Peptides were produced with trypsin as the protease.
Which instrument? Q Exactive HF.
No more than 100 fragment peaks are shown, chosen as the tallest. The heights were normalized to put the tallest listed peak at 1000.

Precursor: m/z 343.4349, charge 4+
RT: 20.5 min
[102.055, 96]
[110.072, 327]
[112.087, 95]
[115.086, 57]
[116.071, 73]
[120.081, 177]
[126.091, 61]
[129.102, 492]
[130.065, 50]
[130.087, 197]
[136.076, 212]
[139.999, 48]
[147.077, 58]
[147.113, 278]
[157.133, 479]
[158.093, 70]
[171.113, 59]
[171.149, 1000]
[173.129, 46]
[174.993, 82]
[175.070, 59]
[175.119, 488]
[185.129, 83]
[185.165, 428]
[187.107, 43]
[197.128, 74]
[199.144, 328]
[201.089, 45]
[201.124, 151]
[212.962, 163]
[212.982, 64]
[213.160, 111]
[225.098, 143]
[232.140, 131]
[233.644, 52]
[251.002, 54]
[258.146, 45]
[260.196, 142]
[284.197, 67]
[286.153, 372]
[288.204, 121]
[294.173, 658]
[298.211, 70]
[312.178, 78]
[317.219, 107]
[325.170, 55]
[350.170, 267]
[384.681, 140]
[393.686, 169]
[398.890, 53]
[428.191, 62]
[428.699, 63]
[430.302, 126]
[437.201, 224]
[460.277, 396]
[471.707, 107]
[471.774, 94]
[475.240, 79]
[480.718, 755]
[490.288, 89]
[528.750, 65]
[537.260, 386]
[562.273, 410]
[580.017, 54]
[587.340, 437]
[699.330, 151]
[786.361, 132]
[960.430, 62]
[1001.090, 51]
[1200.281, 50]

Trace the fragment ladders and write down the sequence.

Charge 4+ and m/z 343.4349 put the neutral mass of the precursor at 1369.710 Da.

Stepping through the y ions from the C-terminus, beginning from water plus a proton (19.018):
y1 175.119: +156.101 = R
y2 312.178: +137.059 = H
y3 475.240: +163.062 = Y
y4 562.273: +87.033 = S
y5 699.330: +137.057 = H
y6 786.361: +87.031 = S
y8 960.430: +174.069 = maybe S + S
Delta mass, final y ion to intact peptide (MH+): 410.29 = a stretch of undetermined residues

b series, read from the N-terminus, starting from a proton (1.007):
b2 199.144: +198.137 = maybe V + V
b3 298.211: +99.067 = V

Given the precursor mass, the b ion at 298.211 and the y ion at 960.430 break bonds that are 113.08 apart: L/I

Result: <198.137>VL<174.069>SHSYHR, incomplete where a mass is shown. Each L may be isoleucine.

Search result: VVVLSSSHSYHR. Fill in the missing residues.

Gap 198.137 -> VV (198.137)
Gap 174.069 -> SS (174.064)
Calculated mass 1369.710 Da; observed 1369.710 Da.

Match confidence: 99%
Annotated peaks: a2 (171.149); y8++ (480.718); y1 (175.119); VL-CO internal (185.165); y4 (562.273); y9++ (537.260); b2 (199.144); imm(H) (110.072); y5++ (350.170); y7++ (437.201); imm(Y) (136.076); y6++ (393.686); y5 (699.330); LS internal (201.124); SH internal (225.098); y6-H2O++ (384.681); y6 (786.361); VL internal (213.160); y8-H2O++ (471.707); imm(R-NH3) (112.087); y3 (475.240); y2 (312.178); b3 (298.211); y1-NH3 (158.093); y9-NH3++ (528.750); y8 (960.430); SS internal (175.070); SS-CO internal (147.077); LS-CO internal (173.129)